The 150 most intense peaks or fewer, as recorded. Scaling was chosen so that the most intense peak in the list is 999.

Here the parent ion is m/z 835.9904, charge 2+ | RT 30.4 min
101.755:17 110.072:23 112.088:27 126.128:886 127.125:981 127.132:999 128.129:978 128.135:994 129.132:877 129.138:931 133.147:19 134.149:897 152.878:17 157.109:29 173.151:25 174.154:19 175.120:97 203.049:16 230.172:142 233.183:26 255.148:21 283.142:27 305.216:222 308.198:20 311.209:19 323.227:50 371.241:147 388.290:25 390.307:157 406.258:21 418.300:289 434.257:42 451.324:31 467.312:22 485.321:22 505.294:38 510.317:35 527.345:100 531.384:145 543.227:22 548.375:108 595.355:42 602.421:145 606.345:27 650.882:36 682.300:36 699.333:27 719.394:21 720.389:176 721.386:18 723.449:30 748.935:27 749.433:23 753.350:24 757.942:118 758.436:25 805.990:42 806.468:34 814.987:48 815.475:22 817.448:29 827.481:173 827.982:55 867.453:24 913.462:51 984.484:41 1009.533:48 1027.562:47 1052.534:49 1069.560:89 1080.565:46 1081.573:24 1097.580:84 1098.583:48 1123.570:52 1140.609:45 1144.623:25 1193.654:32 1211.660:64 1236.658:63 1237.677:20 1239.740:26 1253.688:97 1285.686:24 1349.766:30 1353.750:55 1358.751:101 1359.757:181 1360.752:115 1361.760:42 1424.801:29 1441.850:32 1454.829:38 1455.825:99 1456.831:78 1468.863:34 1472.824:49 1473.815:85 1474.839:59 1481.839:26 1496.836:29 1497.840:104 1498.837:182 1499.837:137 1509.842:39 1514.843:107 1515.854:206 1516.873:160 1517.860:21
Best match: [+304.2071]-IIAPANMERPVR, very high
Molecular formula: C67[13C]7H128N20[15N]2O19S | Calculated mass: 1669.9622 Da | Mass error: +2.4 ppm | Share of listed intensity explained: 70% | Cleavages seen: 6 of 11 | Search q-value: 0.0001 | Protein: Abl interactor 1 (Abi1, Q8CBW3) | Residues: 124-135 | Residues the ladder does not order: P4-E8, P10-V11
Fragment annotation: 175.120: y1 | 371.241: y3 | 527.345: y4 | 1069.560: y9 | 1253.688: y11 | 418.300: b1 | 531.384: b2 | 602.421: b3 | 748.935: b11^2 | 157.109: y1-H2O | 510.317: y4-NH3 | 1052.534: y9-NH3 | 1123.570: y10-NH3 | 1236.658: y11-NH3 | 390.307: a1 | 827.481: parent-NH3^2 | 283.142: int PAN | 543.227: int PANME | 112.088: R-NH3 immonium | 305.216: cleaved tag | 126.128: reporter ion | 127.125: reporter ion | 127.132: reporter ion | 128.129: reporter ion | 128.135: reporter ion | 129.132: reporter ion | 129.138: reporter ion | 133.147: reporter ion | 134.149: reporter ion | 749.433: b11^2 isotope | 827.982: parent-NH3^2 isotope

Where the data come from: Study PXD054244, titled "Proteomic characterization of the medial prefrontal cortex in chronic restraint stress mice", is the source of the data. Taxonomy: Mus musculus. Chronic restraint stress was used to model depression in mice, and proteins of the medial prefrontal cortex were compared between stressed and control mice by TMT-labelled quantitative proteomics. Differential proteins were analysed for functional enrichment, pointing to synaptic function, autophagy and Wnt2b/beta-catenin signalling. Sample details: material: medial prefrontal cortex. Digested with trypsin. Measured on Orbitrap Fusion Lumos.